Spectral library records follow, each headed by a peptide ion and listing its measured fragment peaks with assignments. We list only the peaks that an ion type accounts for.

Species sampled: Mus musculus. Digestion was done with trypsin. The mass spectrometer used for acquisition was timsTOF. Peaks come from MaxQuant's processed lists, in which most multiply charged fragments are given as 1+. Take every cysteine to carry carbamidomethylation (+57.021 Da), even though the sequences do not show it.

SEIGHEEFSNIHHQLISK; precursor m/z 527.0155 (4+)
147.113   43 y1
167.092   12 internal-GH-CO
173.129   14 internal-IS-CO
183.113   5 internal-IS-H2O
189.087   100 a2
195.088   25 internal-GH
199.071   4 b2-H2O
200.139   13 internal-NI-CO
201.124   16 internal-IS
216.134   12 y2-H2O
217.082   53 b2
228.134   10 internal-NI
234.145   54 y2
242.150   4 internal-QL
267.108   4 internal-HE
308.172   15 internal-IGH
324.129   8 internal-GHE
347.230   8 y3
437.214   4 internal-EIGH
588.373   8 y5
588.827   4 y10 2+
725.433   22 y6
862.491   29 y7
1581.804   20 y13
1718.864   19 y14
1775.881   18 y15
1888.964   24 y16
Probability: 99%